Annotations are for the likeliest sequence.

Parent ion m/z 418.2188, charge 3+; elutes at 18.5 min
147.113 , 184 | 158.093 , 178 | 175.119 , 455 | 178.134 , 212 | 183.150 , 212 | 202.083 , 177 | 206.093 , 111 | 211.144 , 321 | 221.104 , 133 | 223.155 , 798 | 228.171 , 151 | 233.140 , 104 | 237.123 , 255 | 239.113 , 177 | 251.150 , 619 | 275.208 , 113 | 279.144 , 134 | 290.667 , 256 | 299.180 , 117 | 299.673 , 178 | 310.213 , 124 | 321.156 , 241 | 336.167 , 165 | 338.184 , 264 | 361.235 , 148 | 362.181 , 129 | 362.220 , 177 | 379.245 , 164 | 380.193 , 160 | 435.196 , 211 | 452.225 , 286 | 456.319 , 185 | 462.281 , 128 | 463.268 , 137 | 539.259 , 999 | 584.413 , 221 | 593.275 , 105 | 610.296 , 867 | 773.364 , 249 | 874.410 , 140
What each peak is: 158.093 y1-NH3; 175.119 y1; 202.083 int SN; 221.104 int HT-H2O; 223.155 int IH-CO; 239.113 int HT; 251.150 int IH; 321.156 y2-NH3; 338.184 y2; 361.235 b3-H2O; 362.220 b3-NH3; 379.245 b3; 435.196 y3-NH3; 452.225 y3; 462.281 b4-H2O; 463.268 b4-NH3; 539.259 y4; 593.275 y5-NH3; 610.296 y5; 773.364 y6; 874.410 y7
Ranked matches:
- KIHTYASNYR (confidence 0.99)
Modified residues: none | Chemical formula: C56H85N17O16 | Error: -1.2 ppm | Bonds covered: 7 of 9 | Source protein: Elongation factor 1-gamma (MMYC01_210205, A0A175VPX8) | Protein positions: 6-15 | Species: Madurella mycetomatis | Termini: one end was not made by the enzyme | Order taken from the database: K1-H3

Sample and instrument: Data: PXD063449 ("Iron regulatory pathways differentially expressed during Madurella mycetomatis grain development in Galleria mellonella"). Sample organism: Madurella mycetomatis. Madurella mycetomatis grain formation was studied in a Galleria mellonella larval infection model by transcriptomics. Conditions of this sample: strain: MM55; material: mycelia; treatment: iron limitation; time: 7 days; medium: iron-deplete yeast nitrogen base with glucose and glutamine, pH 6.5; extract: SDS lysate, FASP tryptic digest. Proteins were subjected to digestion with trypsin. The instrument was Q Exactive, and the fragmentation method was HCD.